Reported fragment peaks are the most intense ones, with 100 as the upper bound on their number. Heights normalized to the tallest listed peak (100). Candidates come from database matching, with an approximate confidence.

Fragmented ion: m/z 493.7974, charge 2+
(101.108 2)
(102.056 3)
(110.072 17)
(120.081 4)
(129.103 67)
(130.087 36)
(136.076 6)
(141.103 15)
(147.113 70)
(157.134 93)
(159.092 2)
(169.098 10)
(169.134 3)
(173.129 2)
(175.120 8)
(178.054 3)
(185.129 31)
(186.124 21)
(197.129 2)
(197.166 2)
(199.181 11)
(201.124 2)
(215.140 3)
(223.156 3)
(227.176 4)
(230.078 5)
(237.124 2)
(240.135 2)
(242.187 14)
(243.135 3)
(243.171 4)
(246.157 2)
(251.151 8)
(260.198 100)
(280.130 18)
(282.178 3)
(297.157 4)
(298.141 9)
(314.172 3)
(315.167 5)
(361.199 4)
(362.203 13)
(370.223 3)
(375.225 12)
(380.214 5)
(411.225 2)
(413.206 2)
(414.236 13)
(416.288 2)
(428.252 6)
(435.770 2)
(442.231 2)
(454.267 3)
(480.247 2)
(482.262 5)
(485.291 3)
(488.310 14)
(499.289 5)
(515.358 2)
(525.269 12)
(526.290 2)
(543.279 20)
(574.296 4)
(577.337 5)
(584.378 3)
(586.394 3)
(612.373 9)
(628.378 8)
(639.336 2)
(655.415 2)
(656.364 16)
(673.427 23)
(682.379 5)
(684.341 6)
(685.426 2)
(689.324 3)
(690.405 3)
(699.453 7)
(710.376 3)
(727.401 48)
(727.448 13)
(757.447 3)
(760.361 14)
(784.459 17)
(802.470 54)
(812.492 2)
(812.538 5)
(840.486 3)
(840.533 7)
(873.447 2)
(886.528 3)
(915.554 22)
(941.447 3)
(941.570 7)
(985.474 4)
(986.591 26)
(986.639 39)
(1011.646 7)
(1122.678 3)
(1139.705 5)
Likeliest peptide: ALEK[Carbamidomethyl]IDLK (prob. 0.90)
Calculated mass: 985.5808 Da; Bonds covered: 7 of 7; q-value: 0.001; Species: Mus musculus; Observed mass: 985.580 Da; Stretches of unproven order: none
Fragment assignments: {"imm. K": 101.11, "imm. E": 102.06, "y1-H2O": 129.10, "y1-NH3": 130.09, "y1": 147.11, "a2": 157.13, "b2": 185.13, "internal LE-CO": 215.14, "y2-H2O": 242.19, "internal LE": 243.14, "y2-NH3": 243.17, "y2": 260.20, "internal EK[Carbamidomethyl]-H2O": 297.16, "b3": 314.17, "internal EK[Carbamidomethyl]": 315.17, "y3": 375.23, "internal K[Carbamidomethyl]ID": 414.24, "internal LEK[Carbamidomethyl]": 428.25, "b4-NH3": 482.26, "y4": 488.31, "b4": 499.29, "internal EK[Carbamidomethyl]ID": 543.28, "a5": 584.38, "b5": 612.37, "y5-H2O": 655.42, "y5": 673.43, "b6-NH3": 710.38, "b6": 727.40, "y6-H2O": 784.46, "y6": 802.47, "a7": 812.49, "b7": 840.49, "y7": 915.55, "parent": 986.59}

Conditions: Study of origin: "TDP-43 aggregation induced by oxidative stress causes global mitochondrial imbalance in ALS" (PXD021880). Material from Mus musculus was analysed. Digestion: trypsin. Spectrometer: Q Exactive HF. Peaks come from MaxQuant's processed lists, in which most multiply charged fragments are given as 1+.